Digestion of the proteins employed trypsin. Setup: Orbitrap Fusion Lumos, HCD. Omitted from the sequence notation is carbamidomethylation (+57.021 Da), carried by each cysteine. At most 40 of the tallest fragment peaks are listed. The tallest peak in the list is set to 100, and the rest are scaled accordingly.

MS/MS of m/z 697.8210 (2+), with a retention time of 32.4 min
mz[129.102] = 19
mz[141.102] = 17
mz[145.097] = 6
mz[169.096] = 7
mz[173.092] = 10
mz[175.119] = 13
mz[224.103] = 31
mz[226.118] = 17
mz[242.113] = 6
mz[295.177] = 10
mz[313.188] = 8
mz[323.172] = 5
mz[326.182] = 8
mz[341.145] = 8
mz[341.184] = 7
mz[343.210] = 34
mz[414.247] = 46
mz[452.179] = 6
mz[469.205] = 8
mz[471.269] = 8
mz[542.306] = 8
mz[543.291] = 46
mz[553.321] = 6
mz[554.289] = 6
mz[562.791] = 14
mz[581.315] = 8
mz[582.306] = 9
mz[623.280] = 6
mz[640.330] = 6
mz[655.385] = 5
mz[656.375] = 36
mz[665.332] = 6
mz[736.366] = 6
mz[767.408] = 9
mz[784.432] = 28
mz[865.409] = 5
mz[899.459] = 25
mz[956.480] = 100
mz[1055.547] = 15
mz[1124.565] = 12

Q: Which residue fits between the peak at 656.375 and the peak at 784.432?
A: Taking the difference yields 128.057, in agreement with glutamine (Q), residue mass 128.059.

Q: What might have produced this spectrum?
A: ATS[+79.9663]VGDQLEAPAR (almost certain)

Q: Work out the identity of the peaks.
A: 141.102 = int AP-CO | 145.097 = a2 | 169.096 = int AP | 173.092 = b2 | 175.119 = y1 | 242.113 = b3-H3PO4 | 326.182 = y3-NH3 | 341.184 = b4-H3PO4 | 343.210 = y3 | 414.247 = y4 | 543.291 = y5 | 562.791 = y11-H3PO4²⁺ | 656.375 = y6 | 767.408 = y7-NH3 | 784.432 = y7 | 899.459 = y8 | 956.480 = y9 | 1055.547 = y10 | 1124.565 = y11-H3PO4

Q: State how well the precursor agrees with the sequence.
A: By calculation the m/z is 697.8192, which means an error of +2.6 ppm.